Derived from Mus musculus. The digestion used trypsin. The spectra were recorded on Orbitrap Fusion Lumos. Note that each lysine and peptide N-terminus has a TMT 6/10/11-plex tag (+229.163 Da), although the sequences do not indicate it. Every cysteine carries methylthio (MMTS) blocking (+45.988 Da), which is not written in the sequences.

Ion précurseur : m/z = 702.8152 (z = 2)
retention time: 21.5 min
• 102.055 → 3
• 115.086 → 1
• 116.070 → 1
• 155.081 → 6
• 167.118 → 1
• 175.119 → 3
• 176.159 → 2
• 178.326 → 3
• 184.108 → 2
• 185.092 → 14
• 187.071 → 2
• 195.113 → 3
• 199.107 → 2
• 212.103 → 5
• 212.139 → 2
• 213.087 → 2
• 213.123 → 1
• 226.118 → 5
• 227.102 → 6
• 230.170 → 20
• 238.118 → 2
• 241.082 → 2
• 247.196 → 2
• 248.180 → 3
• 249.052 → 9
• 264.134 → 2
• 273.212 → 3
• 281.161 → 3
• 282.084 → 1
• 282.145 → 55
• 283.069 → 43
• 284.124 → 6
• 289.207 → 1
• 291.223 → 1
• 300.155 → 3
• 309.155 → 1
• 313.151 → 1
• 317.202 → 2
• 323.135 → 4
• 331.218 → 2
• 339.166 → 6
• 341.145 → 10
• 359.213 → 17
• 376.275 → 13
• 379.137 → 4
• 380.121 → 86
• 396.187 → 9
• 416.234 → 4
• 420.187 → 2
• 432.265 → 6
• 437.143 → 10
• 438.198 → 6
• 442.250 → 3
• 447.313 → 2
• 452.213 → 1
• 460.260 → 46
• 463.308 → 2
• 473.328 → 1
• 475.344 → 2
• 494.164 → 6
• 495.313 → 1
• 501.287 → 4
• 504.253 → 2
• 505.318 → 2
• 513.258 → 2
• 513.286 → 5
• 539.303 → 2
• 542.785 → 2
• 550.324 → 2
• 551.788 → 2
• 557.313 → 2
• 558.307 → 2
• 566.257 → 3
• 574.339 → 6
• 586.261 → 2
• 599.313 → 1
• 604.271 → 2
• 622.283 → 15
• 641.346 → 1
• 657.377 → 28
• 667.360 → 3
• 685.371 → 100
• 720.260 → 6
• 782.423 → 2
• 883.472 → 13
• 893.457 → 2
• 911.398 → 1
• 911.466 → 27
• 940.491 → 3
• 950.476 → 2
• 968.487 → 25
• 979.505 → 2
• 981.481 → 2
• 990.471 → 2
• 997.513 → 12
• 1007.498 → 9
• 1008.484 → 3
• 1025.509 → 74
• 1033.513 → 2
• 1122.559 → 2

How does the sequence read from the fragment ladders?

Neutral mass 1403.616 Da (precursor m/z 702.8152, 2+).

The y-ion series, read from the C-terminus, with a start of 19.018 (water plus a proton):
y 283.069: +264.051 = a stretch that the mass alone does not identify
y 380.121: +97.052 = P
y 437.143: +57.022 = G
y 494.164: +57.021 = G
y 720.260: +226.096 = perhaps E + P (order unknown)
Delta mass, final y ion to intact peptide (MH+): 684.36 = a stretch that the mass alone does not identify

b series, N-terminal end first, starting from the mass of a proton (1.007):
b1 359.213: +358.206 = E with the terminal +229.16
b2 460.260: +101.047 = T
b3 557.313: +97.053 = P
b4 685.371: +128.058 = Q
b5 782.423: +97.052 = P
b6 911.466: +129.043 = E
b7 968.487: +57.021 = G
b8 1025.509: +57.022 = G
b9 1122.559: +97.050 = P
Delta mass, final b ion to full peptide (MH+ minus water): 264.05 = a stretch that the mass alone does not identify

Putting the steps together: ETPQPEGGP[264.051]. This is not a full sequence.

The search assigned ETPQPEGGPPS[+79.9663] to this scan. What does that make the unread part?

PS[+79.9663] weighs 264.051, for the gap of 264.051.
Calculated mass 1403.617 Da; observed 1403.616 Da.

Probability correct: 99%
Fragment ions: 685.371 b4; 380.121 y3; 1025.509 b8; 282.145 y3-H3PO4; 460.260 b2; 283.069 y2; 657.377 a4; 911.466 b6; 968.487 b7; 230.170 intact tag; 359.213 b1; 622.283 y7-H3PO4; 185.092 y2-H3PO4; 883.472 a6; 997.513 a8; 341.145 internal PEGG; 437.143 y4; 396.187 y5-H3PO4; 1007.498 b8-H2O; 432.265 a2; 720.260 y7; 339.166 y4-H3PO4; 155.081 internal GP; 227.102 internal PE; 494.164 y5; 438.198 internal PEGGP; 284.124 internal PEG; 226.118 internal PQ; 212.103 internal GGP; 102.055 E immonium; 442.250 b2-H2O; 940.491 a7; 1008.484 b8-NH3; 667.360 b4-H2O; 566.257 internal PQPEGG; 195.113 internal PP; 539.303 b3-H2O; 331.218 a1; 199.107 internal TP; 782.423 b5; 557.313 b3; 950.476 b7-H2O; 1122.559 b9; 893.457 b6-H2O; 187.071 internal EG; 452.213 internal PQPE; 309.155 internal GGPP; 167.118 internal PP-CO